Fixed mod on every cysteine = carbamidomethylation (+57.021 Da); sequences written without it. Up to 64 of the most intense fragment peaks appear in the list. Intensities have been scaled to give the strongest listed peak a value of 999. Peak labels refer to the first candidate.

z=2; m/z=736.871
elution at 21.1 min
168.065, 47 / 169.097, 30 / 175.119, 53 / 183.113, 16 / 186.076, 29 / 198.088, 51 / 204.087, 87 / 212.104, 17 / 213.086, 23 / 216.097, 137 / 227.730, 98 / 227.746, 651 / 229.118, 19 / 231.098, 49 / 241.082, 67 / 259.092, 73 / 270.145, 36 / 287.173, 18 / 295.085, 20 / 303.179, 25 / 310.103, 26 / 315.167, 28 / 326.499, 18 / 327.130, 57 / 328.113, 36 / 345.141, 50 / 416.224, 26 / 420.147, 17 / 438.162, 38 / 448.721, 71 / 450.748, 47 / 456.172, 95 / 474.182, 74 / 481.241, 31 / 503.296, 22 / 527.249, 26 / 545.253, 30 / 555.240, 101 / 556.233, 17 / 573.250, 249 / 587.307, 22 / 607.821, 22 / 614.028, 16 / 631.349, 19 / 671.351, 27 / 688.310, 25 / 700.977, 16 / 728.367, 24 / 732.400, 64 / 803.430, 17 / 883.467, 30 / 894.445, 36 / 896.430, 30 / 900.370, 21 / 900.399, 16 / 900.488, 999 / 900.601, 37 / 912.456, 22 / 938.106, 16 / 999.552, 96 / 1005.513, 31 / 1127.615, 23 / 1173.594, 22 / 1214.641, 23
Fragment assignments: 169.10 (internal PA) | 175.12 (y1+) | 198.09 (internal SQ-H2O) | 216.10 (internal SQ) | 231.10 (a2+) | 241.08 (b2-H2O+) | 259.09 (b2+) | 270.15 (internal PAT) | 303.18 (y2+) | 315.17 (internal SQV) | 327.13 (internal ESQ-H2O) | 328.11 (b3-H2O+) | 345.14 (internal ESQ) | 450.75 (y8++) | 456.17 (b4-H2O+) | 474.18 (b4+) | 503.30 (y4+) | 545.25 (a5+) | 555.24 (b5-H2O+) | 556.23 (b5-NH3+) | 573.25 (b5+) | 607.82 (y11++) | 631.35 (y5+) | 728.37 (parent-NH3++) | 732.40 (y6+) | 803.43 (y7+) | 883.47 (y8-NH3+) | 900.49 (y8+) | 999.55 (y9+) | 1127.62 (y10+) | 1214.64 (y11+)
Candidate sequences: {"EESQVPATQTVQR": "99%"}
Mods: none; Chemical formula: C60H101N19O24; Intensity explained: 62%; Bond coverage: 10 of 12; Observed mass: 1471.727 Da

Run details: Digestion of the proteins employed trypsin. Frag. method: HCD.